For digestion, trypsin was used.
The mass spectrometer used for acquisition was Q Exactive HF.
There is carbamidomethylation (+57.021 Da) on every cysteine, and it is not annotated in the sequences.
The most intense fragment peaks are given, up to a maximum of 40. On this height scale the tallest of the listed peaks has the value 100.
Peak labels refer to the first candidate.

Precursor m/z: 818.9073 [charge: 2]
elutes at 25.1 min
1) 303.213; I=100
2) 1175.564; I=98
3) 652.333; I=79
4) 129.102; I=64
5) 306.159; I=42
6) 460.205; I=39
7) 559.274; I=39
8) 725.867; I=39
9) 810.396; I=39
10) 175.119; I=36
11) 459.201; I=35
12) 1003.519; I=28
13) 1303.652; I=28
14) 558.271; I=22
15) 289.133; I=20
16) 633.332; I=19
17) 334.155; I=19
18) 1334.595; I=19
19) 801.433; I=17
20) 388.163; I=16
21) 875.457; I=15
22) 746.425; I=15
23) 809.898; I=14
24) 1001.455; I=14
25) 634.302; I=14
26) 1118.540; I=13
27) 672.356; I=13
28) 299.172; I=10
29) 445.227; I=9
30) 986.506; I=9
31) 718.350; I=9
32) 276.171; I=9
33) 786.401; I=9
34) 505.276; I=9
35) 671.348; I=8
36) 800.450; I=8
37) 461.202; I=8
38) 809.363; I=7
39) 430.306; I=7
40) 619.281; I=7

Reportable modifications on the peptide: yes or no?
No, there is none to report.

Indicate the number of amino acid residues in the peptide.
Number of residues: 13.

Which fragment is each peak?
175.12 [y1 +R] | 303.21 [y2 +K] | 505.28 [y4 +SD] | 633.33 [y5 +Q] | 875.46 [y7 +EI] | 1003.52 [y8 +Q] | 1118.54 [y9 +D] | 1175.56 [y10 +G] | 1303.65 [y11 +K] | 652.33 [y11++] | 725.87 [y12++ +F] | 334.16 [b2 +WF] | 634.30 [b5 +KGD] | 1334.60 [b11] | 445.23 [b3-NH3] | 306.16 [a2] | 809.90 [parent-H2O++] | 810.40 [parent-NH3++] | 276.17 [internal FK]

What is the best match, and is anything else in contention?
1) WFKGDQEIQSDKR	0.99

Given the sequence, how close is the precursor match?
The expected m/z is 818.9075, making the error -0.3 ppm.